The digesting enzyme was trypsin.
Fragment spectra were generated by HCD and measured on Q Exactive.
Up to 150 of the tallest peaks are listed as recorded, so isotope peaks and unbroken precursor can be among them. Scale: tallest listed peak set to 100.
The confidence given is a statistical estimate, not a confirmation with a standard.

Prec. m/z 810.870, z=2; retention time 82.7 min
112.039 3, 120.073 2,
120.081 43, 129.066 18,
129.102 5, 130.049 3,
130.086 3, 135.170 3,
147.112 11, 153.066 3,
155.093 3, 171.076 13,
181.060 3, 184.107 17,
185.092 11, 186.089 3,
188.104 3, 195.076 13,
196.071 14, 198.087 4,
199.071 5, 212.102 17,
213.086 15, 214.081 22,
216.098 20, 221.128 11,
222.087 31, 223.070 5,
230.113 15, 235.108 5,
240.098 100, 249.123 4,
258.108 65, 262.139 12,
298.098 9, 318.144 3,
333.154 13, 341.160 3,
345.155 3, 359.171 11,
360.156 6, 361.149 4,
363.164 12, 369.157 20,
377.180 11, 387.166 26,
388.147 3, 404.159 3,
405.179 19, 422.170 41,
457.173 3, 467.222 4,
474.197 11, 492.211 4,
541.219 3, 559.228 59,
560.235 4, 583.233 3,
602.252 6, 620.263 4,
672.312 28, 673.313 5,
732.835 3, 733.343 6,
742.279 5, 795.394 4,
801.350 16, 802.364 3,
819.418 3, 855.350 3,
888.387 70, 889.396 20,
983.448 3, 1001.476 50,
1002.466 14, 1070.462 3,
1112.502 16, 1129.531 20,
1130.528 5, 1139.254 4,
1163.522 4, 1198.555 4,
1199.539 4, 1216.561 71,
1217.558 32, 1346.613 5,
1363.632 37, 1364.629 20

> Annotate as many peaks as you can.
120.081 imm F
129.066 a1
129.102 y1-H2O
130.086 y1-NH3
147.112 y1
188.104 int SQ-CO
198.087 int SQ-H2O
216.098 int SQ
221.128 int TF-CO
230.113 a2
235.108 int FS
240.098 b2-H2O
249.123 int TF
258.108 b2
262.139 y2
298.098 int HC[+57.0215]
345.155 int FSQ-H2O
363.164 int FSQ
377.180 a3
387.166 b3-H2O
388.147 b3-NH3
404.159 y3-H2O
405.179 b3
422.170 y3
467.222 int SELH
474.197 b4-H2O
492.211 b4
541.219 y4-H2O
559.228 y4
560.235 y4 isotope
602.252 b5-H2O
620.263 b5
672.312 y5
673.313 y5 isotope
732.835 y12++
733.343 b6
801.350 y6
802.364 precursor-NH3++
888.387 y7
889.396 y7 isotope
983.448 y8-H2O
1001.476 y8
1112.502 y9-NH3
1129.531 y9
1130.528 y9 isotope
1198.555 y10-H2O
1199.539 y10-NH3
1216.561 y10
1217.558 y10 isotope
1346.613 y11-NH3
1363.632 y11
1364.629 y11 isotope

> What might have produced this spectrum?
[+42.0106]-NTFSQLSELHC[+57.0215]DK
Estimated probability: 85%

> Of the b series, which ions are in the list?
b2, b3, b4, b5 and b6.

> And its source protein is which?
Hemoglobin subunit beta (LOC100222646, A0A674HT86), residues 243 to 255 (not unique: other genes encoding it, 2).

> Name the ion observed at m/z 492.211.
m/z 492.211 represents b4, namely the first 4 residues (NTFS), charge 1+.